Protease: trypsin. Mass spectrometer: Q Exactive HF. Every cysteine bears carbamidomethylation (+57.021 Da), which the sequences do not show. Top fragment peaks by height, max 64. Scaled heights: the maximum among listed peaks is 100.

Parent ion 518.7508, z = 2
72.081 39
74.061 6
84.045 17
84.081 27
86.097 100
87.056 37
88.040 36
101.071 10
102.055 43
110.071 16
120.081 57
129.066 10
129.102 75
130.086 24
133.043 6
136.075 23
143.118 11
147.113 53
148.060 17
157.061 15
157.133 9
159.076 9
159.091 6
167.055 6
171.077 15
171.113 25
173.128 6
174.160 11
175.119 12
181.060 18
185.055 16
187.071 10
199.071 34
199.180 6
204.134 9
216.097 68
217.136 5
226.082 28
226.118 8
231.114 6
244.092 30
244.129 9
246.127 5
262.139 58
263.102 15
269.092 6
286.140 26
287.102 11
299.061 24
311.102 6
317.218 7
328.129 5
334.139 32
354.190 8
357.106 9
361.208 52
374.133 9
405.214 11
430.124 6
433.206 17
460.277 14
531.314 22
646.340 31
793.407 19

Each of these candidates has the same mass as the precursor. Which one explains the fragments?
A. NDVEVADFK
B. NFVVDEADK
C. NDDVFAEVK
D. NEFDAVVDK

The answer is D, NEFDAVVDK.

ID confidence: near certain
Matched peaks: {"Imm-V": 72.081, "Imm-E-H2O": 84.045, "Imm-K-NH3": 84.081, "a1": 87.056, "Imm-D": 88.040, "Imm-E": 102.055, "Imm-F": 120.081, "y1-H2O": 129.102, "y1-NH3": 130.086, "AV-CO internal": 143.118, "y1": 147.113, "DA-CO internal": 159.076, "AV internal": 171.113, "DA internal": 187.071, "a2": 216.097, "b2-H2O": 226.082, "b2": 244.092, "y2-H2O": 244.129, "y2": 262.139, "FD internal": 263.102, "DAV internal": 286.140, "FDA internal": 334.139, "y3": 361.208, "b3-NH3": 374.133, "FDAV internal": 433.206, "y4": 460.277, "y5": 531.314, "y6": 646.340, "y7": 793.407}